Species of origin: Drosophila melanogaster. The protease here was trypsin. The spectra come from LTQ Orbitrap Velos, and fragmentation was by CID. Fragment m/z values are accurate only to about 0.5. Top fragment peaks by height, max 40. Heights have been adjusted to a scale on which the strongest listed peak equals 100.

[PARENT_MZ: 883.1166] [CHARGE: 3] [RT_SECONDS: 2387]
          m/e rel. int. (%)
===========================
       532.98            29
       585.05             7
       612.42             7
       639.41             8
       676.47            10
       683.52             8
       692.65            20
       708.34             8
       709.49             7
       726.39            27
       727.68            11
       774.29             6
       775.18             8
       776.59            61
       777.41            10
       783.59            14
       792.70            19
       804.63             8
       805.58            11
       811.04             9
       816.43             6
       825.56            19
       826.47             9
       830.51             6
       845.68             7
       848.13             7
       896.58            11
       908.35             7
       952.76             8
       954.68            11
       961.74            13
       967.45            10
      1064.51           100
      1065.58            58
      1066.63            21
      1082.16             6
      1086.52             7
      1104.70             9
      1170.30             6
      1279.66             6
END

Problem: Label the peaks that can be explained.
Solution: 532.98 [y11(2+)]; 612.42 [b6]; 639.41 [y6]; 708.34 [y7-H2O]; 726.39 [y7]; 783.59 [b15-H2O(2+)]; 792.70 [b15(2+)]; 825.56 [y8]; 826.47 [y8 isotope]; 896.58 [y9]; 952.76 [b19-H2O(2+)]; 954.68 [y19(2+)]; 961.74 [b19(2+)]; 967.45 [y10]; 1064.51 [y11]; 1065.58 [y11 isotope]; 1104.70 [b11]; 1170.30 [b23-H2O(2+)]; 1279.66 [y13]

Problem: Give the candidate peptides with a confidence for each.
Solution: EAPVSQKPAPVYTSQPAAVSYQGGSK (prob. 99%)

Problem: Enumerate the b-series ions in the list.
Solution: b6, b11, b15 and b19.